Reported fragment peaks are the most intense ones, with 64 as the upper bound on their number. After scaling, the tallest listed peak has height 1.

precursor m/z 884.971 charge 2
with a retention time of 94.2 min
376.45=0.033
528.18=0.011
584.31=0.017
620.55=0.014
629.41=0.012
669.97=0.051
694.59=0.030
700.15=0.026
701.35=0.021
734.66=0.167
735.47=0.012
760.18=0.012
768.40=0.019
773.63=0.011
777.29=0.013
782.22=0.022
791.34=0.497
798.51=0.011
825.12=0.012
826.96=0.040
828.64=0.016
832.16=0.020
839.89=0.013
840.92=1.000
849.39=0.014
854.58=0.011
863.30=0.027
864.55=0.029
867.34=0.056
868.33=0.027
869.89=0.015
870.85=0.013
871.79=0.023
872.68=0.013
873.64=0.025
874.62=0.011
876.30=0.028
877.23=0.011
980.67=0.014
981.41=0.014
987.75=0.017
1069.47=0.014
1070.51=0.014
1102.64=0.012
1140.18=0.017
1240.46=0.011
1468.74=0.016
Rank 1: [TMT6plex]-NLATAYDNFVELVA (fair)
Fragment matches:
376.45=0.033 = unknown
528.18=0.011 = unknown
584.31=0.017 = unknown
620.55=0.014 = unknown
629.41=0.012 = unknown
669.97=0.051 = unknown
694.59=0.030 = unknown
700.15=0.026 = b5
701.35=0.021 = unknown
734.66=0.167 = unknown
735.47=0.012 = unknown
760.18=0.012 = unknown
768.40=0.019 = unknown
773.63=0.011 = unknown
777.29=0.013 = unknown
782.22=0.022 = unknown
791.34=0.497 = y7
798.51=0.011 = unknown
825.12=0.012 = unknown
826.96=0.040 = unknown
828.64=0.016 = unknown
832.16=0.020 = unknown
839.89=0.013 = unknown
840.92=1.000 = unknown
849.39=0.014 = unknown
854.58=0.011 = unknown
863.30=0.027 = b6
864.55=0.029 = unknown
867.34=0.056 = unknown
868.33=0.027 = unknown
869.89=0.015 = unknown
870.85=0.013 = unknown
871.79=0.023 = unknown
872.68=0.013 = unknown
873.64=0.025 = unknown
874.62=0.011 = unknown
876.30=0.028 = unknown
877.23=0.011 = unknown
980.67=0.014 = unknown
981.41=0.014 = unknown
987.75=0.017 = unknown
1069.47=0.014 = unknown
1070.51=0.014 = unknown
1102.64=0.012 = unknown
1140.18=0.017 = unknown
1240.46=0.011 = unknown
1468.74=0.016 = unknown

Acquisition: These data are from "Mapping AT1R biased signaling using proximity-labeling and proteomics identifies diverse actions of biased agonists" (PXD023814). Species: Homo sapiens. Recorded for this sample: material: cells (streptavidin-enriched proximity-labeled proteins); genotype: doxycycline-inducible AT1R-APEX overexpression; extract: biotin-streptavidin enrichment; method: TMT multiplexed labeling, Orbitrap. enzyme=trypsin. The technique used to fragment the peptides was CID. Fragment masses are of low resolution, good to about 0.5 m/z.